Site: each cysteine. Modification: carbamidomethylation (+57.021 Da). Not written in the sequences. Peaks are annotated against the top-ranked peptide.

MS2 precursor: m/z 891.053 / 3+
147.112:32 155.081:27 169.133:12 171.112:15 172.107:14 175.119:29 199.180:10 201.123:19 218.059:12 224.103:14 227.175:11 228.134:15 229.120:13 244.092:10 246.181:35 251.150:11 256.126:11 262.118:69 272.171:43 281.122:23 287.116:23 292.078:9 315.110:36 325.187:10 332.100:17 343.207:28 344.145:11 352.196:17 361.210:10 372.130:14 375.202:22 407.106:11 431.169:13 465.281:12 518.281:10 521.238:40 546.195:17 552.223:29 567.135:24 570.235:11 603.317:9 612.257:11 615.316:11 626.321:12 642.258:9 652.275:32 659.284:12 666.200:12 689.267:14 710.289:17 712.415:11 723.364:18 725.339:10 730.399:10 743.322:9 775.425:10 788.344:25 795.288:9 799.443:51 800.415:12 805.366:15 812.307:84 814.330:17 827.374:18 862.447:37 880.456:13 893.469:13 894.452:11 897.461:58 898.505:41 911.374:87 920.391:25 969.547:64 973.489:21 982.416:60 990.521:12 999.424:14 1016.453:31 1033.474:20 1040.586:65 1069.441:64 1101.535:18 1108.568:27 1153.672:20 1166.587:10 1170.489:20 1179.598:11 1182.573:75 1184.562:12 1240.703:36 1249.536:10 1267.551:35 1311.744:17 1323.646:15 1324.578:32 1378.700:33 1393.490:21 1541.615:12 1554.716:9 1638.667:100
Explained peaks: 147.112 is y1+, 246.181 is y2+, 256.126 is int GPT, 262.118 is b2+, 315.110 is int PGC, 332.100 is int CGN, 361.210 is y3+, 372.130 is int PGCG, 375.202 is b3+, 407.106 is int MCD, 431.169 is int CGNV, 521.238 is y4+, 567.135 is int CMCD, 570.235 is int PGCGPT, 652.275 is y5+, 689.267 is b6-NH3+, 788.344 is b7-NH3+, 795.288 is y6-NH3+, 805.366 is b7+, 812.307 is y6+, 911.374 is y7+, 920.391 is b8+, 982.416 is y8+, 1016.453 is b9-NH3+, 1033.474 is b9+, 1069.441 is y9+, 1170.489 is y10+, 1249.536 is y11-H2O+, 1267.551 is y11+, 1324.578 is y12+, 1541.615 is y14+, 1638.667 is y15+
Candidates:
1. FNICGNVDLPGCGPTSAVCMCDVK - high, 99%
Mods: only the fixed ones | Calculated monoisotopic mass: 2670.1369 Da | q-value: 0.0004 | Source protein: Cation-independent mannose-6-phosphate receptor (Igf2r, A0A8C2MX50) | Residues: 66-89 | Organism: Cricetulus griseus | Residues whose order the peaks leave open: F1-N2, C4-V7, G11-C12

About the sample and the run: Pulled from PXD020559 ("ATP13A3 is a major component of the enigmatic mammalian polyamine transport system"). Species of origin: Cricetulus griseus. Sample details: strain: CHO cells; material: cells; extract: membrane fraction. Protein digestion was performed with trypsin. Spectrometer: Q Exactive HF. Fragment m/z values are singly charged equivalents where a charge could be assigned, and as recorded otherwise.